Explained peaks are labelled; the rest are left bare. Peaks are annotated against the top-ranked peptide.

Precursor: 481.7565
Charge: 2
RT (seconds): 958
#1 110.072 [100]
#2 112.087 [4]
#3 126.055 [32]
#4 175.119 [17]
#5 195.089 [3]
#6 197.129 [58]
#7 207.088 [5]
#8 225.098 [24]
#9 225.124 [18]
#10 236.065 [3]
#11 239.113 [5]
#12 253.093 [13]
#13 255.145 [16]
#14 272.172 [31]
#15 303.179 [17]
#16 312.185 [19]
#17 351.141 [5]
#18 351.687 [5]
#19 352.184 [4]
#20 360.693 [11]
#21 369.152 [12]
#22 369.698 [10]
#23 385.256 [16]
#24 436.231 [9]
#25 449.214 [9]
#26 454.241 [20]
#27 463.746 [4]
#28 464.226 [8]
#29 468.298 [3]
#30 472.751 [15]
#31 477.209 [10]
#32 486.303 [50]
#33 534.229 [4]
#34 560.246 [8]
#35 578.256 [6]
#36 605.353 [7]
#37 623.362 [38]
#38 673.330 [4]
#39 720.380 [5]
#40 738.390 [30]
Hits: none found
Measured neutral mass: 961.498 Da

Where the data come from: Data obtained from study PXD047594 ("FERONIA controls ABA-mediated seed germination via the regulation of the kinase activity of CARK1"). Species sampled: Arabidopsis thaliana. The sample: material: immunoprecipitated protein; extract: immunoprecipitation, tryptic digest. The enzyme used for digestion was trypsin. Tandem mass spectra were obtained on Q Exactive HF by means of HCD fragmentation.